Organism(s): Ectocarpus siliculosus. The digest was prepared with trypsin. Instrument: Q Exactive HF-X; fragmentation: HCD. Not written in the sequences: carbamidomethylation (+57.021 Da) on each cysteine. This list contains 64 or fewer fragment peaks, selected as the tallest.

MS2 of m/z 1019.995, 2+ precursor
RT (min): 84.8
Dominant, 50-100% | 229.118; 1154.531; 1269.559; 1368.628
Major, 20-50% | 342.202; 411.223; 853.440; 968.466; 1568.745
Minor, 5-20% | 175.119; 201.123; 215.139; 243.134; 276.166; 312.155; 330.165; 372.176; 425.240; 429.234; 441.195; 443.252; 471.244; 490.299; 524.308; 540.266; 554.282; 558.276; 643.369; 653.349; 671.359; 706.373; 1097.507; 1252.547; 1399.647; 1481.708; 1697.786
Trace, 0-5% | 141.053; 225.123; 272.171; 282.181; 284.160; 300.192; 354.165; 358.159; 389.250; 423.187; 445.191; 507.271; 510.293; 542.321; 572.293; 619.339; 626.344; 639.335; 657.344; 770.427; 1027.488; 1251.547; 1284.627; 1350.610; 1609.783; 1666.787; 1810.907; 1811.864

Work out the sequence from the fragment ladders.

Since the precursor at m/z 1019.995 has charge 2+, its neutral mass is 2037.975 Da.

y series | from C-terminus | start H2O + H+ (19.018):
y1 175.119: +156.101 = R
y2 276.166: +101.047 = T
y3 389.250: +113.084 = L/I
y4 490.299: +101.049 = T
y5 619.339: +129.040 = E
y6 706.373: +87.034 = S
y7 853.440: +147.067 = F
y8 968.466: +115.026 = D
y9 1097.507: +129.041 = E
y10 1154.531: +57.024 = G
y11 1269.559: +115.028 = D
y12 1368.628: +99.069 = V
y13 1481.708: +113.080 = L/I
y14 1568.745: +87.037 = S
y15 1697.786: +129.041 = E
Spacing between the final y ion and MH+: 341.20 = an unassigned stretch

b series, reading in from the N-terminus, initial value a proton (1.007):
b2 229.118: +228.111 = a mass that would fit D + L/I, or E + V, or M + P
b3 342.202: +113.084 = L/I
b4 471.244: +129.042 = E
b5 558.276: +87.032 = S
b6 671.359: +113.083 = L/I
b7 770.427: +99.068 = V

Putting the steps together: {228.111}LESLVDGEDFSETLTR. This is not a full sequence. I and L are not distinguished.

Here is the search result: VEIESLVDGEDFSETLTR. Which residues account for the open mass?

VE weighs 228.111, for the gap of 228.111.
The peptide's calculated mass is 2037.974 Da.

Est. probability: 0.99
Ion assignments:
175.12 → y1+
201.12 → a2+
215.14 → TL internal
225.12 → EI-H2O internal
229.12 → b2+
243.13 → EI internal
276.17 → y2+
282.18 → SLV-H2O internal
300.19 → SLV internal
312.16 → IES-H2O internal
330.17 → IES internal
342.20 → b3+
354.17 → EIE-H2O internal
372.18 → EIE internal
389.25 → y3+
429.23 → ESLV internal
443.25 → a4+
471.24 → b4+
490.30 → y4+
540.27 → b5-H2O+
558.28 → b5+
619.34 → y5+
643.37 → a6+
653.35 → b6-H2O+
671.36 → b6+
706.37 → y6+
770.43 → b7+
853.44 → y7+
968.47 → y8+
1097.51 → y9+
1154.53 → y10+
1251.55 → y11-H2O+
1252.55 → y11-H2O+ isotope
1269.56 → y11+
1350.61 → y12-H2O+
1368.63 → y12+
1481.71 → y13+
1568.75 → y14+
1697.79 → y15+
Probably mixed in: VTTAGPIDGSIDELYAFGGR/2 at m/z 1020.01, with y9+ 1027.49, y12+ 1284.63, y13+ 1399.65, y15+ 1609.78